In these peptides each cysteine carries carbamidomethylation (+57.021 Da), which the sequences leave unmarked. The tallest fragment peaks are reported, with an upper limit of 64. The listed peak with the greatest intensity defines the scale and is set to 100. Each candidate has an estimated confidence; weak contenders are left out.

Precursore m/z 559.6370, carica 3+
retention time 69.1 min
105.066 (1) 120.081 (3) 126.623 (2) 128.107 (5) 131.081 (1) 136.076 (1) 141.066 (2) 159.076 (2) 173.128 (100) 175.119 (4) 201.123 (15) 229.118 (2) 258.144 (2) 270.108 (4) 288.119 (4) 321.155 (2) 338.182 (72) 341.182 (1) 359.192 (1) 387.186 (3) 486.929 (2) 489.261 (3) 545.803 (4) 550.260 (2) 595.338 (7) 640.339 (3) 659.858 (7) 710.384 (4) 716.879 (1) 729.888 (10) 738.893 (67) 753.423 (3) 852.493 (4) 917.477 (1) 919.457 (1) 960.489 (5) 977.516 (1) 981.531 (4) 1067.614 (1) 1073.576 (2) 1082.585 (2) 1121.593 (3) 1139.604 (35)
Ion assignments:
* 175.119 = y1 +R
* 338.182 = y2 +Y
* 550.260 = y4 +PD
* 977.516 = y8
* 489.261 = y8^2+
* 545.803 = y9^2+ +I
* 595.338 = y10^2+ +V
* 659.858 = y11^2+ +E
* 710.384 = y12^2+ +T
* 738.893 = y13^2+ +G
* 201.123 = b2 +SI
* 258.144 = b3 +G
* 359.192 = b4 +T
* 321.155 = y2-17
* 960.489 = y8-17
* 1073.576 = y9-17
* 729.888 = y13-18^2+
* 341.182 = b4-18
* 173.128 = a2
* 131.081 = internal GT-28
* 141.066 = internal GT-18
* 159.076 = internal GT
* 229.118 = internal EV
* 270.108 = internal GTE-18
* 288.119 = internal GTE
* 387.186 = internal GTEV
* 136.076 = imm Y
Proposed peptide: SIGTEVIGTLRPDYR
Certainty: 0.99
Could also be: none in contention
Monoisotopic mass: 1675.8893 Da
Mass error: -0.1 ppm
Matched intensity: 82%
Bond coverage: 9 of 14
Termini: one end was not made by the enzyme

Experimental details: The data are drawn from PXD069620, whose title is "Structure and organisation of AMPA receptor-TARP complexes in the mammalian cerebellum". Biological source: Sus scrofa domesticus. Sample details: material: cerebellar synaptosome AMPA receptor complexes; treatment: GluA4 nanobody (Nb74) pull-down. The peptides result from digestion with trypsin. Note that the data were acquired on Q Exactive Plus with HCD fragmentation.